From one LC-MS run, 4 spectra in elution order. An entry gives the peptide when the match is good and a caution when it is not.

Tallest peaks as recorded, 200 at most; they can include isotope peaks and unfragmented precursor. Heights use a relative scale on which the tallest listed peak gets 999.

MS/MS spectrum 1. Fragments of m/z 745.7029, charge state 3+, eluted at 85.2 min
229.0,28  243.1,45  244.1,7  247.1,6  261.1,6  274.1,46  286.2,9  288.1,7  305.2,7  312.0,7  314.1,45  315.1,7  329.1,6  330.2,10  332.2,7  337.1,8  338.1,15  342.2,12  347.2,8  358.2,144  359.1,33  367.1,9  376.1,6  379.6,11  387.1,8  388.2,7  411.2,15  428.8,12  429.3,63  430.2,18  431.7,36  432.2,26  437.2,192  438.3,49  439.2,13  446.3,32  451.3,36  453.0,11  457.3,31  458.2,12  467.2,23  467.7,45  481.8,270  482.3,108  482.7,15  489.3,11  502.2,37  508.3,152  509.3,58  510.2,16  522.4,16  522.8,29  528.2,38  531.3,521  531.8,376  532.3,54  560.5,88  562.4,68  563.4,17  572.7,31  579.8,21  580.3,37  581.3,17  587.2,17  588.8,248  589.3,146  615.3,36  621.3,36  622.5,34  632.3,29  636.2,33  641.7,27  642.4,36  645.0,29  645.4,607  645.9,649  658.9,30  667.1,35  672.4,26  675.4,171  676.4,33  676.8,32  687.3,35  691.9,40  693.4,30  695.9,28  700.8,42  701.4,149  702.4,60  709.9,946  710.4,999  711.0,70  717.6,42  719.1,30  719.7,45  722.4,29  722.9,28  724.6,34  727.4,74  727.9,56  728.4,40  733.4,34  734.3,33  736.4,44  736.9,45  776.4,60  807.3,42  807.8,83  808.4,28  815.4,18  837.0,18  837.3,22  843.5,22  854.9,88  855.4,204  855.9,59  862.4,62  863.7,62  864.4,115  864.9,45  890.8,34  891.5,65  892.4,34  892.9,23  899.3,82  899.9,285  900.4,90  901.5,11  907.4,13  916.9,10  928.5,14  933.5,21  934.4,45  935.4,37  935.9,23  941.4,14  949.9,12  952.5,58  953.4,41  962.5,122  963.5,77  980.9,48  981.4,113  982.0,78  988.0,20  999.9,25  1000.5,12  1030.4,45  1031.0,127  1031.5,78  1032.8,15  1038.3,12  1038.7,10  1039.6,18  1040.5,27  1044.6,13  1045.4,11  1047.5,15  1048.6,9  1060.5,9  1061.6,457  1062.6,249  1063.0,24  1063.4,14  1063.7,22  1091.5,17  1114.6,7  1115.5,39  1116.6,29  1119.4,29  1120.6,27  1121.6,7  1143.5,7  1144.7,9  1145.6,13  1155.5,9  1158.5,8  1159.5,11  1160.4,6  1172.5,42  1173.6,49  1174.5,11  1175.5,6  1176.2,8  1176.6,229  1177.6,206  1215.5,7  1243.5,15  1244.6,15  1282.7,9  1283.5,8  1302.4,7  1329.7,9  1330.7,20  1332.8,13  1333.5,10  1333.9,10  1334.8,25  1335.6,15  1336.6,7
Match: none found

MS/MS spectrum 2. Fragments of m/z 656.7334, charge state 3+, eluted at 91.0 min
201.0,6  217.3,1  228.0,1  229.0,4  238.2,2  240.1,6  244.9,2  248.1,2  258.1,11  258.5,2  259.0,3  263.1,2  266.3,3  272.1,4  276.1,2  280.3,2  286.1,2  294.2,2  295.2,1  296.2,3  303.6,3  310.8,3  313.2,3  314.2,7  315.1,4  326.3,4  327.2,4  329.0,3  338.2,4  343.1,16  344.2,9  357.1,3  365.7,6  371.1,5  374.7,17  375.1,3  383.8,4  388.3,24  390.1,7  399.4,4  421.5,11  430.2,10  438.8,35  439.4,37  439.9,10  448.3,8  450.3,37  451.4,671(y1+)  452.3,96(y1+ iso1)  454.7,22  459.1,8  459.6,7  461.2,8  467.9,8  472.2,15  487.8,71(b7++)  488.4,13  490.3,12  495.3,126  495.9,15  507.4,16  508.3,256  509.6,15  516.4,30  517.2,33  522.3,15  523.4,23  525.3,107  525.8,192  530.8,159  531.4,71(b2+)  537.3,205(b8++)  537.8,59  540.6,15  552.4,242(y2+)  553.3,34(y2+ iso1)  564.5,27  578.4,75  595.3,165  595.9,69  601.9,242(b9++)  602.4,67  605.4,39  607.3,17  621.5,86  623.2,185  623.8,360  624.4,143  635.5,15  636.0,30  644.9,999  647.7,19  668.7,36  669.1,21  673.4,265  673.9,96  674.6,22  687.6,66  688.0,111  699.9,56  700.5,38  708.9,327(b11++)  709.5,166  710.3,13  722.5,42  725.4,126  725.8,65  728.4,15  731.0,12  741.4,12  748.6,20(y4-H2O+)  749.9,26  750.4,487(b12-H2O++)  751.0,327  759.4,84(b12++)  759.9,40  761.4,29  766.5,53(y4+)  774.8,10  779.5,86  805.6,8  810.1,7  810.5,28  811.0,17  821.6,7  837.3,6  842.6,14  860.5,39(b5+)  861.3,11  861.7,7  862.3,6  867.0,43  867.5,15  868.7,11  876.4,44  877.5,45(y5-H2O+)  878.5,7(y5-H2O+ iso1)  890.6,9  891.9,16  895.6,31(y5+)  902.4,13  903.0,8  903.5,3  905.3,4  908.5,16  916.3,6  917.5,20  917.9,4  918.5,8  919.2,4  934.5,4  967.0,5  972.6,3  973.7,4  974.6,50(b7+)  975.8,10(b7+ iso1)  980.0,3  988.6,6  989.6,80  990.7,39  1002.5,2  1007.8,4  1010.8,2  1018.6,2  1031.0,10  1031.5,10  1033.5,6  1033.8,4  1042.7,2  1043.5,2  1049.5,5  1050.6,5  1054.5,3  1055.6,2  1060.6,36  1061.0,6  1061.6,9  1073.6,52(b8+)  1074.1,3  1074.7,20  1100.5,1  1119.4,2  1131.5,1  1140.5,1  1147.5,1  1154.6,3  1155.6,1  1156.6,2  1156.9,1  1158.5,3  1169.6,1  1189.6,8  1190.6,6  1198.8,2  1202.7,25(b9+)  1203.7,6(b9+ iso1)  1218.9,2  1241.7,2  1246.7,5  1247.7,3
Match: (tmtpro)-LIDTLGGVELTTK(tmtpro)
Certainty: 90%
Chemical formula: C76[13C]14H156N16[15N]4O27
Theoretical neutral mass: 1967.1800 Da
Precursor mass error: -0.8 ppm
Intensity explained: 32%
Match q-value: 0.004
From protein: Cell envelope-associated transcriptional attenuator LytR-CpsA-Psr (KY5_5476, A0A291QG78)
Species: Streptomyces formicae

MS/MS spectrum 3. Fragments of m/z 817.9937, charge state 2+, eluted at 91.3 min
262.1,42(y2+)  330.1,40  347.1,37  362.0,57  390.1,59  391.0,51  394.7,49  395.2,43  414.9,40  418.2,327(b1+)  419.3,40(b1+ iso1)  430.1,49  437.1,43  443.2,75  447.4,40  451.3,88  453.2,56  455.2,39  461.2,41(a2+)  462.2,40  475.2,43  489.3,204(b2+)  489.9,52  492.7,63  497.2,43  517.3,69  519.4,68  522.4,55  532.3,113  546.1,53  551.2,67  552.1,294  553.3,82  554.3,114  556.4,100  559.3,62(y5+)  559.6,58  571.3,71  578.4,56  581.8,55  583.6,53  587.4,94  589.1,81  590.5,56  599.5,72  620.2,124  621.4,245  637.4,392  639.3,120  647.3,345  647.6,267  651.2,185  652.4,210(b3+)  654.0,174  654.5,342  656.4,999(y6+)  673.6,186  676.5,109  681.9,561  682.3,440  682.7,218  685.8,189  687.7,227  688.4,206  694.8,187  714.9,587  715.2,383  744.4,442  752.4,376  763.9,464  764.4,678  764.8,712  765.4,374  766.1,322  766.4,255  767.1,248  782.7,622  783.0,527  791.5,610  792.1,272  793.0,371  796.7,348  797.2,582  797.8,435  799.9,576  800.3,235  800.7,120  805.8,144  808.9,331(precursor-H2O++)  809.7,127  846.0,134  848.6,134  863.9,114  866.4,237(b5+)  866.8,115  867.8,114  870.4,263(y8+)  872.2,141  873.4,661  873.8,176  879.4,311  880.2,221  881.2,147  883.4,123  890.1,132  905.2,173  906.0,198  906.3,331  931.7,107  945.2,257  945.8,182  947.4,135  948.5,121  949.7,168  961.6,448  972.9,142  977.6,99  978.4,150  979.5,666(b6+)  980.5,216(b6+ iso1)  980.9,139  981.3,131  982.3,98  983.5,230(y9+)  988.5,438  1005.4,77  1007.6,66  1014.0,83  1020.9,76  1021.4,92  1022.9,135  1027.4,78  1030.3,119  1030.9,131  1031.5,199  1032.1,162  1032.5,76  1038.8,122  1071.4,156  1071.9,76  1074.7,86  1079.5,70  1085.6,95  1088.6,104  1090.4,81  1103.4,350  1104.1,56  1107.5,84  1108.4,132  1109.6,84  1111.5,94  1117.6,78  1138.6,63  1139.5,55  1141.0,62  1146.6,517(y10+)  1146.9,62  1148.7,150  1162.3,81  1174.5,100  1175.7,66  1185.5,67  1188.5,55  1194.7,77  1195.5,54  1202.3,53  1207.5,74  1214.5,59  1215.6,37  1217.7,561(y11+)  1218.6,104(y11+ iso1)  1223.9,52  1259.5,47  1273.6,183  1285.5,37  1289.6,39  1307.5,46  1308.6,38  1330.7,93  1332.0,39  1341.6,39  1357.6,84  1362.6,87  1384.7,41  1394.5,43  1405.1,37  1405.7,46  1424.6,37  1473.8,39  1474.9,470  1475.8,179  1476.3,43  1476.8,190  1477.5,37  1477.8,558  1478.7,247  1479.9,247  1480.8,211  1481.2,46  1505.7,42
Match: (tmtpro)-LAYLTLPPSLSR
Certainty: 90%
Chemical formula: C70[13C]7H128N16[15N]2O20
Theoretical neutral mass: 1633.9728 Da
Precursor mass error: +0.0 ppm
Intensity explained: 14%
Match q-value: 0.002
From protein: Uncharacterized protein (KY5_1008, A0A291Q3F3)
Species: Streptomyces formicae

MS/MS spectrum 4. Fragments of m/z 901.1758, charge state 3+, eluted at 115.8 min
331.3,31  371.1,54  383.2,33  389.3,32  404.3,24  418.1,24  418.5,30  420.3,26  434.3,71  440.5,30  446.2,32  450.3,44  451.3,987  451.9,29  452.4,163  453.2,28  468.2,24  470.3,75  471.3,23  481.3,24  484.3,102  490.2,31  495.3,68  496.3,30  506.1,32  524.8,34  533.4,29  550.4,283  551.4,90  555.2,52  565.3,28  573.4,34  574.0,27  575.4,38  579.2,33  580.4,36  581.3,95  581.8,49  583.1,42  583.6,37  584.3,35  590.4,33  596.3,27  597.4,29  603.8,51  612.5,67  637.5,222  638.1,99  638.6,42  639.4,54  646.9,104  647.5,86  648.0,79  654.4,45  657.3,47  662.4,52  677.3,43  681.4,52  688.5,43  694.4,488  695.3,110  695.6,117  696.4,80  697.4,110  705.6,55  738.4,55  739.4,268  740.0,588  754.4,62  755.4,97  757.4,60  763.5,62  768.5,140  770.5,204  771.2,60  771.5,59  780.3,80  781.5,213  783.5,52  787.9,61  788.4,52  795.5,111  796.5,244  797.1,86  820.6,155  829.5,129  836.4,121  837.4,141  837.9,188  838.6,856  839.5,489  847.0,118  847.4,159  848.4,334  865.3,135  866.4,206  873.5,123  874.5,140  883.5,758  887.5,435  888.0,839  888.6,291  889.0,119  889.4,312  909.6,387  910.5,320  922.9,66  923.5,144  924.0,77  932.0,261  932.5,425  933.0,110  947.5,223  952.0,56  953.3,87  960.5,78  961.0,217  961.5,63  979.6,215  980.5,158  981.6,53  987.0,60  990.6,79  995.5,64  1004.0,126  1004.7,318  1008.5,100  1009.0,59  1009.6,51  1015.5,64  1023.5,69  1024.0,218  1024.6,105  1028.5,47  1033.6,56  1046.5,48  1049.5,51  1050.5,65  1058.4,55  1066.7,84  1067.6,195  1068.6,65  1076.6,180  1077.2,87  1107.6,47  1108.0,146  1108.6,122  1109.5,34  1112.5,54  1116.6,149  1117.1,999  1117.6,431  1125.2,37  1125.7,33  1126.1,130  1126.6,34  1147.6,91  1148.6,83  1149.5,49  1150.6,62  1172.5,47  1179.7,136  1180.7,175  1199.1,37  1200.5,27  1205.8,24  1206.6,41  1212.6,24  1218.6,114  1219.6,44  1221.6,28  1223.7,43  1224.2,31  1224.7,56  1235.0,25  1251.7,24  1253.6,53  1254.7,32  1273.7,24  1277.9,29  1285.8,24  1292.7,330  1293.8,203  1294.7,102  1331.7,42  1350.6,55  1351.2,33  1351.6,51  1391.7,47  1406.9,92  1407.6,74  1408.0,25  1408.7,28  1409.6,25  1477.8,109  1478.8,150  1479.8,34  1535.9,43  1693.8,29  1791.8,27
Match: none found

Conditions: Sampled organism(s): Streptomyces formicae. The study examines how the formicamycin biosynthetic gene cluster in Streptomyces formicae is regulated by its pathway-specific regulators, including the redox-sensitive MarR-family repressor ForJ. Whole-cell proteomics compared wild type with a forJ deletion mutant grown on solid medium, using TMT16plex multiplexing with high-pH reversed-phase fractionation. Recorded for this sample: material: whole-cell biomass; medium: SFM agar; time: 5 days growth. The digestion used trypsin. Instrument: Orbitrap Eclipse; fragmentation: CID. Low-resolution MS/MS; allow 0.5 m/z on fragment masses.